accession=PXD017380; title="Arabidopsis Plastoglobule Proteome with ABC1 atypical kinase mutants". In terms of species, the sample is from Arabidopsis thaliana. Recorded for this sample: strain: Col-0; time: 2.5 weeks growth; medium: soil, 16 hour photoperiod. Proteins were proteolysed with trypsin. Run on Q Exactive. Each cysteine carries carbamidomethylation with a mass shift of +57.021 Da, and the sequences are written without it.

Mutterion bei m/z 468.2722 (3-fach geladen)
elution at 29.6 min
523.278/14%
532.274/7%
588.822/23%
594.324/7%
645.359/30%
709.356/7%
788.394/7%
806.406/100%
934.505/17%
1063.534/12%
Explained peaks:
- y5+, 523.278
- y6+, 709.356
- y7+, 806.406
- y8+, 934.505
- y9+, 1063.534
- y9++, 532.274
- y10++, 588.822
- y11++, 645.359
- y7-H2O+, 788.394
Peptide call: ILLEKPWTSTSK [confident, 99%]
Molecular formula: C65H107N15O19
Monoisotopic mass: 1401.7868 Da
Mass error: +5.7 ppm
Backbone bonds with an ion: 7 of 11
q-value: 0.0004
Observed mass: 1401.795 Da
Order not shown by the fragments: T8-K12